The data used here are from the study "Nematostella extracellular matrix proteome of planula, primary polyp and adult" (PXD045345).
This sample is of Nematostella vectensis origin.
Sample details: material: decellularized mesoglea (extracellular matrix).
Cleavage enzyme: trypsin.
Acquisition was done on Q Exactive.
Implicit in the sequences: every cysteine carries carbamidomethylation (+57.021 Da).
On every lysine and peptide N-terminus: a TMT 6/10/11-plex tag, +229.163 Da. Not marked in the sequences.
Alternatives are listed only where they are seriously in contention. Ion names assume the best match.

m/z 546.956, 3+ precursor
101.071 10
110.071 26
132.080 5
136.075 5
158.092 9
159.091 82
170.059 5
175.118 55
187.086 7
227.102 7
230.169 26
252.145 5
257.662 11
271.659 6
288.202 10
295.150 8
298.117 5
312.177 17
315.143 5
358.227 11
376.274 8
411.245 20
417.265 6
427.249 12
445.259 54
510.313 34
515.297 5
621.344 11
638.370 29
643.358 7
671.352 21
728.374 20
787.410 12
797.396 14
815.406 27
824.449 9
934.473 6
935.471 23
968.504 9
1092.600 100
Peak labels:
ion	m/z
y1	175.12
y2	312.18
y3	411.25
y4	510.31
y5	638.37
y6	824.45
y8	968.50
b2	358.23
b3	445.26
b5	671.35
b6	728.37
b7	815.41
y1-NH3	158.09
y2-NH3	295.15
y5-NH3	621.34
b3-H2O	427.25
b7-H2O	797.40
a3	417.27
a5	643.36
a7	787.41
int. PE	227.10
int. WQ	315.14
immonium Q	101.07
immonium H	110.07
immonium W	159.09
cleaved tag	230.17
Leading candidate: GASPEGSWQVVHR, near certain, 99%
PTMs: only the fixed ones
Chemical formula: C69[13C]4H112N21[15N]O21
Theoretical neutral mass: 1637.8477 Da
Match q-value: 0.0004